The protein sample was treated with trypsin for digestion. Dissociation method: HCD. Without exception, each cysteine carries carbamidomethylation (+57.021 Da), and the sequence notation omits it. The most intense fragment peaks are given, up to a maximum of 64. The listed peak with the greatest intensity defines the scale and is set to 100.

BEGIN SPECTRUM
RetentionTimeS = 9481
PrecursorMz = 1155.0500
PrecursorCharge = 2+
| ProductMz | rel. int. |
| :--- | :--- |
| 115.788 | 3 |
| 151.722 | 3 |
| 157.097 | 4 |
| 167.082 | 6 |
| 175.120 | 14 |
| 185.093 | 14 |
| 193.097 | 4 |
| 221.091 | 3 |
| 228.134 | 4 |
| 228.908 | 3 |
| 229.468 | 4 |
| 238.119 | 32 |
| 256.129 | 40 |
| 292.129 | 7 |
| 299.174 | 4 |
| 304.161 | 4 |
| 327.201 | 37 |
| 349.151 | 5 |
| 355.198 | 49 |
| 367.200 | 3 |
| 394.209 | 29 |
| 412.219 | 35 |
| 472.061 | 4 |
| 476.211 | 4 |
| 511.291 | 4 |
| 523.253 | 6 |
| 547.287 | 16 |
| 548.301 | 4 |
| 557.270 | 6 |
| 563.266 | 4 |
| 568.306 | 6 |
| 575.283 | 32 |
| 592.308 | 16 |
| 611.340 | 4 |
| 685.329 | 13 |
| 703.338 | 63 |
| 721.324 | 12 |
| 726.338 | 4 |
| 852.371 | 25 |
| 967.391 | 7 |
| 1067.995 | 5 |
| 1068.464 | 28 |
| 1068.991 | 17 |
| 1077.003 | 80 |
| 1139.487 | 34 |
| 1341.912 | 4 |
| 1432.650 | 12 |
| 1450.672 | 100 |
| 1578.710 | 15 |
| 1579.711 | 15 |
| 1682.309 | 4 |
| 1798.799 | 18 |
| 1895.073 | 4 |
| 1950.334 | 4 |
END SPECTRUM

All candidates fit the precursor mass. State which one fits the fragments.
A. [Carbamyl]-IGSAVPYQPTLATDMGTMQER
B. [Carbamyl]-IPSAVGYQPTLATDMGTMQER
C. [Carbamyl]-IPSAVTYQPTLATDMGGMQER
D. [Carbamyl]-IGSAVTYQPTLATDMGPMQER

Option B: [Carbamyl]-IPSAVGYQPTLATDMGTMQER. b and y ions matched to peaks: 13 for A, 16 for B, 8 for C and 5 for D.

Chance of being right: 99%
Ion assignments: 157.097 is b1 | 167.082 is internal-PS-18 | 175.120 is y1 | 185.093 is internal-PS | 193.097 is internal-GY-28 | 221.091 is internal-GY | 228.134 is internal-AVG | 238.119 is internal-PSA-18 | 256.129 is internal-PSA | 292.129 is internal-YQ | 304.161 is y2 | 349.151 is internal-GYQ | 355.198 is internal-PSAV | 394.209 is b4-18 | 412.219 is b4 | 511.291 is b5 | 563.266 is y4 | 568.306 is b6 | 575.283 is internal-PSAVGY | 721.324 is y6 | 852.371 is y7 | 967.391 is y8 | 1067.995 is y20-18^2 | 1068.464 is y9 | 1077.003 is y20^2 | 1139.487 is y10 | 1432.650 is y13-18 | 1450.672 is y13 | 1578.710 is y14 | 1579.711 is y14 isotope | 1798.799 is y16